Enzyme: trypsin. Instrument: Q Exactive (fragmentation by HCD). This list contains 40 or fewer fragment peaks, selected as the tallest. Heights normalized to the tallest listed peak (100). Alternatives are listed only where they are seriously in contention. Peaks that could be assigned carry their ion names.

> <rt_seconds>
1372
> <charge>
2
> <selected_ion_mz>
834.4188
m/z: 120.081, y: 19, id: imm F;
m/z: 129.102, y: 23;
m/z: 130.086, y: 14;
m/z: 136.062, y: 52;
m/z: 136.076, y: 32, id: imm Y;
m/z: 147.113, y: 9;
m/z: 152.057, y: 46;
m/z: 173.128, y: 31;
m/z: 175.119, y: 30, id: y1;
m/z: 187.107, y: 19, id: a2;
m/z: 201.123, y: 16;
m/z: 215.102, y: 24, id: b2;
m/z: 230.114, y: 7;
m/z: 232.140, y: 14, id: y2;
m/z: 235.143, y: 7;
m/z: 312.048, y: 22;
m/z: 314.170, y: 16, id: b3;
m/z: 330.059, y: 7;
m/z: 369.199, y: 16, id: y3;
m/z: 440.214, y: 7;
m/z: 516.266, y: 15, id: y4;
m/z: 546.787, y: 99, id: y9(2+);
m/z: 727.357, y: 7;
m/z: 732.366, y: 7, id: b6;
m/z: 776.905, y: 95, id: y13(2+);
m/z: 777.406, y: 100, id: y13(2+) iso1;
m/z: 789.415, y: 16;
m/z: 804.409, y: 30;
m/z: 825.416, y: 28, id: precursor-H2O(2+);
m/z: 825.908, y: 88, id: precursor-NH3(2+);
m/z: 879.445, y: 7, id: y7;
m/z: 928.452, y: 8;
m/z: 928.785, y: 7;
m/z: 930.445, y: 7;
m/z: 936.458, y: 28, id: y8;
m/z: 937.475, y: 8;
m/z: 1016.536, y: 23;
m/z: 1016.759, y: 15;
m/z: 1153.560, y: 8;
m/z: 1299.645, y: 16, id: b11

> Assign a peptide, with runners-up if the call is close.
#1 DVVFDRGSYIFHGR, probability 0.99

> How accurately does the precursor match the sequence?
With a calculated m/z of 834.4181, the error comes to +0.9 ppm.